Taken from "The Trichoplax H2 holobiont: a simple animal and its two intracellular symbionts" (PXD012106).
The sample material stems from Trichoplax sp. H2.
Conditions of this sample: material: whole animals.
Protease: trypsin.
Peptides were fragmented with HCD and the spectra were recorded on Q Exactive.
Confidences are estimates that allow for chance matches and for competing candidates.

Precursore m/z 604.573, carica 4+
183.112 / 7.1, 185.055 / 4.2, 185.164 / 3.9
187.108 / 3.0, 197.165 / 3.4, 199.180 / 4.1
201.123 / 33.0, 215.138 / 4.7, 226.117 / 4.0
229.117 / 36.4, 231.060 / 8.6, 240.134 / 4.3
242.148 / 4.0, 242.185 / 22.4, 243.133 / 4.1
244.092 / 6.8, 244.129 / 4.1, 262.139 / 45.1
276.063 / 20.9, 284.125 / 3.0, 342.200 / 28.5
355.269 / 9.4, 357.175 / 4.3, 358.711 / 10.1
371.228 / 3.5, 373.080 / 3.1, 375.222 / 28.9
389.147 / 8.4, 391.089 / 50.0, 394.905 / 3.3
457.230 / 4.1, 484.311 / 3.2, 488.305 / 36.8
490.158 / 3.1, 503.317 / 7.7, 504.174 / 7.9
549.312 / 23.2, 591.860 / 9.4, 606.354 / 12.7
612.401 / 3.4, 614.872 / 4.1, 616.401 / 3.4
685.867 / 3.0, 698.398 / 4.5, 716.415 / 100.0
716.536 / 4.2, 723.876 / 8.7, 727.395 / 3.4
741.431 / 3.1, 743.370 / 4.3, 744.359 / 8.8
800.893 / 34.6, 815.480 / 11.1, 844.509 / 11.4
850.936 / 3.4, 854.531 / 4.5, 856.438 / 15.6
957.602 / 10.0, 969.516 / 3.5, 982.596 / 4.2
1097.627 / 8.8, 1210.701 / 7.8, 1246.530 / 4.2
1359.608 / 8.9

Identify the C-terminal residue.
Lysine (K).

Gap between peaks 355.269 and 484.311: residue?
Subtraction gives 129.042, which matches the residue mass of glutamate (E) (129.043).

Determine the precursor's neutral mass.
2414.263 Da, calculated as (m/z − 1.00728) × 4.

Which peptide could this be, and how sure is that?
LKIEKELQDIC[+57.0215]DDVLDLLDK, very strong, 99%

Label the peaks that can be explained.
262.139 is y2; 375.222 is y3; 488.305 is y4; 716.415 is y6; 358.711 is y6^2+; 815.480 is y7; 242.185 is b2; 355.269 is b3; 484.311 is b4; 612.401 is b5; 371.228 is b6^2+; 854.531 is b7; 982.596 is b8; 549.312 is b9^2+; 1210.701 is b10; 685.867 is b11^2+; 800.893 is b13^2+; 244.129 is y2-H2O; 698.398 is y6-H2O; 201.123 is DI-CO internal; 215.138 is IE-CO internal; 229.117 is DI internal; 231.060 is DD internal; 242.148 is LQ internal; 243.133 is IE internal; 244.092 is QD internal; 276.063 is C[+57.0215]D internal; 342.200 is LDL internal; 357.175 is LQD internal; 389.147 is DIC[+57.0215] internal; 391.089 is C[+57.0215]DD internal; 457.230 is DLLD internal; 490.158 is C[+57.0215]DDV internal; 504.174 is DIC[+57.0215]D internal

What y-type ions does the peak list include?
y2, y3, y4, y6 and y7.